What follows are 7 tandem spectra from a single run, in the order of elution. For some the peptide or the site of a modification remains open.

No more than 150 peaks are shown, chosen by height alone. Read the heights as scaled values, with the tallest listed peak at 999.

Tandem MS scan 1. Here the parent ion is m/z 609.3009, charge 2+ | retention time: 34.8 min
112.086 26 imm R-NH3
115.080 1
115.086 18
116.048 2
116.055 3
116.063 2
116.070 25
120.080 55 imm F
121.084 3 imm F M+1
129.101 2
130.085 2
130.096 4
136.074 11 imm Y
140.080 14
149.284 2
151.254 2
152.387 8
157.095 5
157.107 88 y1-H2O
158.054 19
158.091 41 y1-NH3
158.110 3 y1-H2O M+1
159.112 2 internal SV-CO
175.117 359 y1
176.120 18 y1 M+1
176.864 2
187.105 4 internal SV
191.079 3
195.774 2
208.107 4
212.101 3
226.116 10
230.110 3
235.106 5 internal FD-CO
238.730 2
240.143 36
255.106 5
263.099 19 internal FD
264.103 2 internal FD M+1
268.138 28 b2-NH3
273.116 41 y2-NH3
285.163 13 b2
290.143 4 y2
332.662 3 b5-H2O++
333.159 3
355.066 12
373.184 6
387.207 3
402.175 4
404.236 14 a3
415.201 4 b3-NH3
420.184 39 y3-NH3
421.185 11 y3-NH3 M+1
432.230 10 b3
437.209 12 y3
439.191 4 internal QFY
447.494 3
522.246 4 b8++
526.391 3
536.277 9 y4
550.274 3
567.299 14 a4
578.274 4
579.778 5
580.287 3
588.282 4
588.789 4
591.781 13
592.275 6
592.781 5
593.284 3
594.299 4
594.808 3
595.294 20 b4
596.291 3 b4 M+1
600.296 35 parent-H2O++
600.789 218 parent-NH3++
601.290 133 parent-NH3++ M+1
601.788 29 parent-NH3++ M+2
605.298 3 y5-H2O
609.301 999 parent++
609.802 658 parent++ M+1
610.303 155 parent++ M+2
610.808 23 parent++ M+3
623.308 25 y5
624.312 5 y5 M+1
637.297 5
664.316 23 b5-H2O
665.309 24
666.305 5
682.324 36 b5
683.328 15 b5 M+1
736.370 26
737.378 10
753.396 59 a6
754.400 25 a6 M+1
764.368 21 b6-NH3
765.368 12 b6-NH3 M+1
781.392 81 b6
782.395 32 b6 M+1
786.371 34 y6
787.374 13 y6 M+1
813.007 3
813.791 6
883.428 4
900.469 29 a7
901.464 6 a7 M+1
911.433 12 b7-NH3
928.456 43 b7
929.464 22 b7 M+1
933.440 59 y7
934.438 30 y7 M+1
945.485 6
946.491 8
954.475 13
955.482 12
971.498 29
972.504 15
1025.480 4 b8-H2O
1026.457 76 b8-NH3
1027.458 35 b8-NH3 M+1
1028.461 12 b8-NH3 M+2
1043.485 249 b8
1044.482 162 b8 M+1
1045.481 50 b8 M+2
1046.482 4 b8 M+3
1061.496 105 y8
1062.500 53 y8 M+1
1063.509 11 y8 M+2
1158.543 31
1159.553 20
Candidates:
1. RQFYSVFDR - firm

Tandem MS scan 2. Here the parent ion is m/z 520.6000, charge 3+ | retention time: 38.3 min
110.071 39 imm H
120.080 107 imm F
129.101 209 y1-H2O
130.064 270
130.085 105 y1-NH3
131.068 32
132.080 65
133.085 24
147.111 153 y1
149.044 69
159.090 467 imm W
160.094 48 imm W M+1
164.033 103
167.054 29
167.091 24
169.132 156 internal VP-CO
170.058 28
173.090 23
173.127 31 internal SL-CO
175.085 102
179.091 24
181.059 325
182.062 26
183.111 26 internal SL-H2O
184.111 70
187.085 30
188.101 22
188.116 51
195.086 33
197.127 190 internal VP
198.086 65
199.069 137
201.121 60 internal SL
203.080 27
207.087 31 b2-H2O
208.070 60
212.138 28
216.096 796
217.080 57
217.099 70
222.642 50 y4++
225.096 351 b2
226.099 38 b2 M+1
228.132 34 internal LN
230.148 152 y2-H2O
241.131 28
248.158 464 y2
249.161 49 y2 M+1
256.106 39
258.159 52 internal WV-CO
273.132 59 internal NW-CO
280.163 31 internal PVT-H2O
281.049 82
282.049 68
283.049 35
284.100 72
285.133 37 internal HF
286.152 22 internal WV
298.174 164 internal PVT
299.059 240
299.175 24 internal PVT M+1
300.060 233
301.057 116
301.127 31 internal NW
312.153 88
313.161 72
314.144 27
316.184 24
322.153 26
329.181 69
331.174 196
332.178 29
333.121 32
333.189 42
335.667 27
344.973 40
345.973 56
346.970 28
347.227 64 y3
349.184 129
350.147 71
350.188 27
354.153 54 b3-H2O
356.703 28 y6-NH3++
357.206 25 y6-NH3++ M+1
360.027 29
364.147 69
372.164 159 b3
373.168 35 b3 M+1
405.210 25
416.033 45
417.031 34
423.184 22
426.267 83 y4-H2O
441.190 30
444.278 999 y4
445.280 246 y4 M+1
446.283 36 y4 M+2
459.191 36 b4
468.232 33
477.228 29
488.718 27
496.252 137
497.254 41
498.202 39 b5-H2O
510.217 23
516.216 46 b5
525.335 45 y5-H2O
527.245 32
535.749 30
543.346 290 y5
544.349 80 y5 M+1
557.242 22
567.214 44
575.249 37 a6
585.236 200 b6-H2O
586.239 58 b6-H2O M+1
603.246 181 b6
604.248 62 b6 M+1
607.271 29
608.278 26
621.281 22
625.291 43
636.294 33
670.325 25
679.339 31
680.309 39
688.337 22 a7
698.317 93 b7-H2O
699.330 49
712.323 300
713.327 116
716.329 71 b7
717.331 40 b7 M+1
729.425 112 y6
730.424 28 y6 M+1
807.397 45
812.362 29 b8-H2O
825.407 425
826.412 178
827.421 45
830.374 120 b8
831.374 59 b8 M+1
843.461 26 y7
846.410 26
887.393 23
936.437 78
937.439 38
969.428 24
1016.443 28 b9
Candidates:
1. SHFSGSLNWVPVTK as its M+1 isotope - good

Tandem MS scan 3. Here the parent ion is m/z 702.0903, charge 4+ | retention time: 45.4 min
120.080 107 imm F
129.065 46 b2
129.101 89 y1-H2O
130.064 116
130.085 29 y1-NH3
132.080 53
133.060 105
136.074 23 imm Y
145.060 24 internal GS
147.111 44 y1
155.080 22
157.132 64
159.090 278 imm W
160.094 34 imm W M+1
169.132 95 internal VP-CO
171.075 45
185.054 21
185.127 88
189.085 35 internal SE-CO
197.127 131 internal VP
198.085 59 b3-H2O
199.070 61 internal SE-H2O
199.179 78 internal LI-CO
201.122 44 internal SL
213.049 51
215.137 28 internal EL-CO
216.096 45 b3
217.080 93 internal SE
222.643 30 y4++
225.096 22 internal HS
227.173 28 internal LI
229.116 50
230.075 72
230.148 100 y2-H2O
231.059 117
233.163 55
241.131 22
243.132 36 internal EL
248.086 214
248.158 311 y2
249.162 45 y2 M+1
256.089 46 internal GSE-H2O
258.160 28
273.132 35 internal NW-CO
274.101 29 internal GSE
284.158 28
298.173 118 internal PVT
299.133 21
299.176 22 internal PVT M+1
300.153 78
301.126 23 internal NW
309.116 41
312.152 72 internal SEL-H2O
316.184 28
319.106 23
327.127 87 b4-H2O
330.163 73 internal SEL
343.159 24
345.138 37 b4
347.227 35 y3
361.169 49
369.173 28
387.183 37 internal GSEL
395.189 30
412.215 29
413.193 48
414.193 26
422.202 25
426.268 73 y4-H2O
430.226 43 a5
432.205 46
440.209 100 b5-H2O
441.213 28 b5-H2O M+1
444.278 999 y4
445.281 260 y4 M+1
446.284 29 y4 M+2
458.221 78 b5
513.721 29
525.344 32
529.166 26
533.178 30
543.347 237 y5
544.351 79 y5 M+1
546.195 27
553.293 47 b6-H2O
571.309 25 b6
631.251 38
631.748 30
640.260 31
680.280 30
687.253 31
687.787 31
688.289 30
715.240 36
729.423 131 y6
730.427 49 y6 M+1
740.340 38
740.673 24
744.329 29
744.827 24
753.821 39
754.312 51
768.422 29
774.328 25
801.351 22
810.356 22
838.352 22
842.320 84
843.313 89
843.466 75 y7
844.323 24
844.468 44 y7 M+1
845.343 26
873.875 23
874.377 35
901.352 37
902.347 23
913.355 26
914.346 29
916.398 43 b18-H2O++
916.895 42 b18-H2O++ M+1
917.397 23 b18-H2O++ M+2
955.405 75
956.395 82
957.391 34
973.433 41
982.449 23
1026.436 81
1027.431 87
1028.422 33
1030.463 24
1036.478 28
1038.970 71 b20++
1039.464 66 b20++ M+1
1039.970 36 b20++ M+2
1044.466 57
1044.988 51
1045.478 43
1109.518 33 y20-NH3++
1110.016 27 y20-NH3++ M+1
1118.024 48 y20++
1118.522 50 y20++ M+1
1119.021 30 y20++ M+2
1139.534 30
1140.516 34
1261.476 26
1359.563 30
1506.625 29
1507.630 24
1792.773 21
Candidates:
1. AGSELIFGGYDHSHFSGSLNWVPVTK - good

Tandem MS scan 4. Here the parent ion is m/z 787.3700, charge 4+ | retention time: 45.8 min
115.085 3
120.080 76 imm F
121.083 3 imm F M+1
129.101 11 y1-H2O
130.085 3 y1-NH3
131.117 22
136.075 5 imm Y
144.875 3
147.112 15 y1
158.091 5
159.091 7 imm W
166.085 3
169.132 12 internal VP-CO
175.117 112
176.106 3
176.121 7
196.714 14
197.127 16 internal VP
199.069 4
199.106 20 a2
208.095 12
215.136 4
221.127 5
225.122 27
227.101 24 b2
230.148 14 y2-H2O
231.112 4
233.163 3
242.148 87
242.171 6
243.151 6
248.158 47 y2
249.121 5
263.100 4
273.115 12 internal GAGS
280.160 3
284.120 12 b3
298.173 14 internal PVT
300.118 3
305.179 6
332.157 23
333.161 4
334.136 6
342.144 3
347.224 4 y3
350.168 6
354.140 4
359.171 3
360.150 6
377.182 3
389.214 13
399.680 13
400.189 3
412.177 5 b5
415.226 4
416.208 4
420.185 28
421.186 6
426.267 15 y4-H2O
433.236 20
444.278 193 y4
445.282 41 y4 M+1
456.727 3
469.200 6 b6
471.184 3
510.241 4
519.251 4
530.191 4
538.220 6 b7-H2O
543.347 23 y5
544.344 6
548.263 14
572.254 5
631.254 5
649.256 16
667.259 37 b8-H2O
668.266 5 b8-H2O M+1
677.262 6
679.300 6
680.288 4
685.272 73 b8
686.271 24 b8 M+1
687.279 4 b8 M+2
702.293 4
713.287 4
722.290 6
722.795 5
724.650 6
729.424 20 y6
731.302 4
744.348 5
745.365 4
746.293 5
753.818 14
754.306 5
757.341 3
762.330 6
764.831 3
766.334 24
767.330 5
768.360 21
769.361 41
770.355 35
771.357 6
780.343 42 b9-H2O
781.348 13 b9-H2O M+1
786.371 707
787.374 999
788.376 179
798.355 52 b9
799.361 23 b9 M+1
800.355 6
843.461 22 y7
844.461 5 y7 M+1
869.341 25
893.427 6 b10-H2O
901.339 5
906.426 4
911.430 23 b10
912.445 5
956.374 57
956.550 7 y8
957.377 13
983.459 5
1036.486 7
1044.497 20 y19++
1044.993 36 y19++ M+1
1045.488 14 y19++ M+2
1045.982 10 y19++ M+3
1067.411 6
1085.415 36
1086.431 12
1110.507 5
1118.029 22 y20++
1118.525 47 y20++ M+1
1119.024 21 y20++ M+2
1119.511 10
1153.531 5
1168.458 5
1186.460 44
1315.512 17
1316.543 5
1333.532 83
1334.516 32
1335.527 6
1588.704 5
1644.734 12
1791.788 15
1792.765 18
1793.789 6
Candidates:
1. PEGGAGSELIFGGYDHSHFSGSLNWVPVTK as its M+1 isotope - good

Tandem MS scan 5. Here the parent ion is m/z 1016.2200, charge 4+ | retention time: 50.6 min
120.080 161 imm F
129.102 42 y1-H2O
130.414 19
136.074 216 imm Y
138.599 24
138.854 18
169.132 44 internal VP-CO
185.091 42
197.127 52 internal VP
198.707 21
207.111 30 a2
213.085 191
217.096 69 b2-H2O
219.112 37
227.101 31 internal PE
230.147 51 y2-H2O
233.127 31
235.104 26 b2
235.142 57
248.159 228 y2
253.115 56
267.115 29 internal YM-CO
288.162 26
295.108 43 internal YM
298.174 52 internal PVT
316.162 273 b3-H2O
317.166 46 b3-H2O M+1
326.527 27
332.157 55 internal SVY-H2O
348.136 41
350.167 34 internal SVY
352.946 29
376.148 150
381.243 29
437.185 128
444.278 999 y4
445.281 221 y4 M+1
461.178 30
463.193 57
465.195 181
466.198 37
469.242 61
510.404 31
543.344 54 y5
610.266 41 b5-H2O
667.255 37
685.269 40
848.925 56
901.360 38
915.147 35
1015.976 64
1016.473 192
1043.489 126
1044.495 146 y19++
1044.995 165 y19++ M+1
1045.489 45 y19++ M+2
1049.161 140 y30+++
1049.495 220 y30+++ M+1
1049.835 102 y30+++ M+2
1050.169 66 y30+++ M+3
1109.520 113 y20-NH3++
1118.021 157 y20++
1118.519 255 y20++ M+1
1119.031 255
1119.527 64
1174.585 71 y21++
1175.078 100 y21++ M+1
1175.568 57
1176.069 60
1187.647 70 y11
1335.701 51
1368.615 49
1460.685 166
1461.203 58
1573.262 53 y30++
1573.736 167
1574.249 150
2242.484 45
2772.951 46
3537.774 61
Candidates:
1. FSVYMSSNPEGGAGSELIFGGYDHSHFSGSLNWVPVTK as its M+1 isotope - tentative
2. FSVYMSSNPEGGAGSELIFGGYDHSHFSGSLN(deam)WVPVTK - speculative
3. FSVYMSSN(deam)PEGGAGSELIFGGYDHSHFSGSLNWVPVTK - speculative

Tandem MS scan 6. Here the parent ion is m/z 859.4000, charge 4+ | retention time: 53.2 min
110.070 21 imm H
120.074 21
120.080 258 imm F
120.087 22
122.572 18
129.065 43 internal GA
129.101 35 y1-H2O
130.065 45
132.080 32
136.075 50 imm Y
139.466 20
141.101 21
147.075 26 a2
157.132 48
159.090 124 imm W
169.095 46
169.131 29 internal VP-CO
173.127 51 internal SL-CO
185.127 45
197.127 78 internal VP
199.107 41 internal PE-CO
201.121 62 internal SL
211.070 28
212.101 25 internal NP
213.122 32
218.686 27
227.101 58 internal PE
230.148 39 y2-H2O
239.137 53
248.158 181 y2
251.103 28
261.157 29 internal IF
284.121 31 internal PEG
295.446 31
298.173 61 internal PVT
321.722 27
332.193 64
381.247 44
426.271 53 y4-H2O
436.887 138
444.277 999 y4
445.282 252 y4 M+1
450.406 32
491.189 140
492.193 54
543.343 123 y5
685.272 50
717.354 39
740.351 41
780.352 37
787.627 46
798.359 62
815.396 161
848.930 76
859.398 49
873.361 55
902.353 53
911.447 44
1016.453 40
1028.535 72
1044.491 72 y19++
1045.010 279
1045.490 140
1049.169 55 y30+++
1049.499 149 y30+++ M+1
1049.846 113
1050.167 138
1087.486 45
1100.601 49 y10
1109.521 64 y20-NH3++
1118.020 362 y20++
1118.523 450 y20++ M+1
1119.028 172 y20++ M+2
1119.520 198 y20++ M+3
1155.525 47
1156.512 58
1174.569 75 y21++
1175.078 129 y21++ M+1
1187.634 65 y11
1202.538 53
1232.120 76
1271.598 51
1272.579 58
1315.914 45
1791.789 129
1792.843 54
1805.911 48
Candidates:
1. SSNPEGGAGSELIFGGYDHSHFSGSLNWVPVTK as its M+1 isotope - tentative
2. SSN(deam)PEGGAGSELIFGGYDHSHFSGSLNWVPVTK - speculative
A deamidated peptide is hard to tell from a heavier isotope of the unmodified one.

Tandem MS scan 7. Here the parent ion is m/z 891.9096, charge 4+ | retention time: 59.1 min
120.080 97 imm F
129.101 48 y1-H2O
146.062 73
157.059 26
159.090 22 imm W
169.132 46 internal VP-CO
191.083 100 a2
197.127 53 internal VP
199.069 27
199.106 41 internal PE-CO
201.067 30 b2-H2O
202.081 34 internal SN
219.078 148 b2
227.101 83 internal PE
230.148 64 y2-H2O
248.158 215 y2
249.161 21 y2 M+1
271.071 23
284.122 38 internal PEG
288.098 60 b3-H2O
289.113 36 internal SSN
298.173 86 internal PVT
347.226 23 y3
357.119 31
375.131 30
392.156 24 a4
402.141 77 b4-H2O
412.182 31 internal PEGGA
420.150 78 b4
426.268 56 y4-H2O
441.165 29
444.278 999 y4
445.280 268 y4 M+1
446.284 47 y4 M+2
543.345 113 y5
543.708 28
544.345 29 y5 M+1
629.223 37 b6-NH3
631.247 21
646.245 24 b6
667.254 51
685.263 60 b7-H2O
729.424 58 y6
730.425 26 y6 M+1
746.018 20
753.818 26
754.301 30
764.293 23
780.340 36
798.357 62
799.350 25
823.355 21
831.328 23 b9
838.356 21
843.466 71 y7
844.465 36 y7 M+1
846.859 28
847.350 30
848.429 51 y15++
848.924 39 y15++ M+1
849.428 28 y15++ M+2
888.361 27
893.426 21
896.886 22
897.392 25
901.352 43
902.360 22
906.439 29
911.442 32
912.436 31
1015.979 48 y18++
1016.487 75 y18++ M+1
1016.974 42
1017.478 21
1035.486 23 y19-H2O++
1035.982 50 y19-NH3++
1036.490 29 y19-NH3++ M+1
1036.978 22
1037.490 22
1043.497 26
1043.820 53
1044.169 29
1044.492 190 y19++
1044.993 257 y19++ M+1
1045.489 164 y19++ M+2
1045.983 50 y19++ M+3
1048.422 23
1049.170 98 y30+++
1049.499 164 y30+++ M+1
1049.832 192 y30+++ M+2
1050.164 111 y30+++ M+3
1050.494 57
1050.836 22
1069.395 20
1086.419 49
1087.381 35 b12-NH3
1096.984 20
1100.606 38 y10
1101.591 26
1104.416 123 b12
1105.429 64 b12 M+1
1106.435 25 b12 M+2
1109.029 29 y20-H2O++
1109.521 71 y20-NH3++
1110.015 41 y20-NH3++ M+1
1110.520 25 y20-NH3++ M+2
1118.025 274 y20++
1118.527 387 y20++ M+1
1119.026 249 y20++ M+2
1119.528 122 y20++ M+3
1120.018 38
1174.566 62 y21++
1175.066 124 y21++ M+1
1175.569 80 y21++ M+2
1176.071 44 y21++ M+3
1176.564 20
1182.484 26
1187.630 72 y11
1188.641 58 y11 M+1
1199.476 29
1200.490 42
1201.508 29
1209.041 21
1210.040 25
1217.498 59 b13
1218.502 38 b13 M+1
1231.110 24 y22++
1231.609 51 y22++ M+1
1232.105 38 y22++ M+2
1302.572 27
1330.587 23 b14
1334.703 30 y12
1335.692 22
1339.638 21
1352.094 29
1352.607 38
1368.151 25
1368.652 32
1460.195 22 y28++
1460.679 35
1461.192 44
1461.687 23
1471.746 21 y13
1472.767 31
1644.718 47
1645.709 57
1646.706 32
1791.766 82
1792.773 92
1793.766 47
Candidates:
1. MSSNPEGGAGSELIFGGYDHSHFSGSLNWVPVTK - firm

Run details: This sample is of Homo sapiens origin. Fragmentation by HCD.